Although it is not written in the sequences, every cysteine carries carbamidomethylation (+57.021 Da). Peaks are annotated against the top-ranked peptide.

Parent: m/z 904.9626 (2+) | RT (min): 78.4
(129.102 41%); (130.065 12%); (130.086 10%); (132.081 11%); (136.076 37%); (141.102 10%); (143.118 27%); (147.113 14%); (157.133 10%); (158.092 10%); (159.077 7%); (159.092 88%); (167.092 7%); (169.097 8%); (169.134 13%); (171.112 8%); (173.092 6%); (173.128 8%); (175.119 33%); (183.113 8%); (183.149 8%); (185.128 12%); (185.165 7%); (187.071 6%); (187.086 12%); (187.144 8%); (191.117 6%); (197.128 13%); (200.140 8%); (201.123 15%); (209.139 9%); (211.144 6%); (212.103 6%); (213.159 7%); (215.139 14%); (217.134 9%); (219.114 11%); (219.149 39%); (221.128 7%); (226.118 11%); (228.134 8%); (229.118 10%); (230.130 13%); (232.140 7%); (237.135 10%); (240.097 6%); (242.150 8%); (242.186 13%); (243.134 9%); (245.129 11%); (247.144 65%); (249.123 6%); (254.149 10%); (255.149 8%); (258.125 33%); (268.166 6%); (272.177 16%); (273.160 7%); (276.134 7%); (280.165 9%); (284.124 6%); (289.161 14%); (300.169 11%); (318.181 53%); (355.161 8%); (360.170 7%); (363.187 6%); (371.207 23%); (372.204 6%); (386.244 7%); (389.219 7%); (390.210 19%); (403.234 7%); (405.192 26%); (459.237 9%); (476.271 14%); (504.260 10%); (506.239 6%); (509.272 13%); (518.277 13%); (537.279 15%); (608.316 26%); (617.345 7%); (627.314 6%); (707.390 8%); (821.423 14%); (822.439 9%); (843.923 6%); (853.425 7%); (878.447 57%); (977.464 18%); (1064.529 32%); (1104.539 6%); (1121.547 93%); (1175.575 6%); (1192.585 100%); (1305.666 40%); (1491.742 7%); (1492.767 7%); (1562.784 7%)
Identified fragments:
- y12, 1192.585
- y11, 1121.547
- W immonium, 159.092
- b2, 247.144
- y9, 878.447
- b3, 318.181
- y13, 1305.666
- a2, 219.149
- int AW, 258.125
- y1, 175.119
- y10, 1064.529
- int VA-CO, 143.118
- int FAW, 405.192
- y6, 608.316
- int AWL, 371.207
- y4, 390.210
- y5, 537.279
- y3, 289.161
- y8, 821.423
- int AW-CO, 230.130
- int FAWL, 518.277
- int LA, 185.128
- b3-H2O, 300.169
- int FA, 219.114
- int LA-CO, 157.133
- b4, 504.260
- y1-NH3, 158.092
- int LAG, 242.150
- y7, 707.390
- int VA, 171.112
- y14, 1491.742
- y15, 1562.784
- b5, 617.345
- y2, 232.140
- int FT-CO, 221.128
- int TG, 159.077
- int FA-CO, 191.117
- int FT, 249.123
Best candidate: VFAWLAGWGNVAFTGGR
ID confidence: almost certain
Modified residues: none
Chemical formula: C87H121N23O20
Calculated mass: 1807.9158 Da
Error: -2.9 ppm
Explained intensity: 61%
Backbone bonds with an ion: 15 of 16
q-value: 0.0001
Protein's organism: Escherichia coli
Neutral mass: 1807.911 Da
Residues whose order the peaks leave open: V1-F2

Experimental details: Origin (species): Escherichia coli. Protease used: trypsin. The fragmentation method was HCD, and the measurements were made on Q Exactive.